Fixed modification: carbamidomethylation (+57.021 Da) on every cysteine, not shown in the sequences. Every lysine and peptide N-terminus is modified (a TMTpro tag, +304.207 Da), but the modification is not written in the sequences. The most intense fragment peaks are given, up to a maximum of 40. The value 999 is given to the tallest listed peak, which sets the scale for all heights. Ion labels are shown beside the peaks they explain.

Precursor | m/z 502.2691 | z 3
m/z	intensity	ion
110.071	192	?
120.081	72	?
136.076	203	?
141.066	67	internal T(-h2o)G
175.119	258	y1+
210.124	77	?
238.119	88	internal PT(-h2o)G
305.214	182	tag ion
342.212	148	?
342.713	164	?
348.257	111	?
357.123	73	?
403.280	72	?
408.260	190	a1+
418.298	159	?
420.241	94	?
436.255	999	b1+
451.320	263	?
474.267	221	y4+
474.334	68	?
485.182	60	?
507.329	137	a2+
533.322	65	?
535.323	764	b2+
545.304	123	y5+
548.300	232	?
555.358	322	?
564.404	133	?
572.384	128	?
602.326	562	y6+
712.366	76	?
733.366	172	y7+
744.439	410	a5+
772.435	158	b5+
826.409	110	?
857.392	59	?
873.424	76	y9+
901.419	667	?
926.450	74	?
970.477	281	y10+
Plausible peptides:
#1 MVPT(-h2o)GMGAGLER	0.85
#2 something else	0.15
Formula: C58[13C]7H110N16[15N]2O18S2
Error: -0.5 ppm
Matched intensity: 56%
Taxon: Rattus norvegicus

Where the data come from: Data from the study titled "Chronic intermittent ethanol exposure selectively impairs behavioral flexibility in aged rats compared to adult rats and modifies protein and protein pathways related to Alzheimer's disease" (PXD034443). Species: Rattus norvegicus. Recorded for this sample: material: hippocampus; time: aged (70 weeks old at start); tmt mix: ethanol gavage and water gavage rats; fraction: 6. The digesting enzyme was trypsin. The experiment used Q Exactive HF as its mass spectrometer.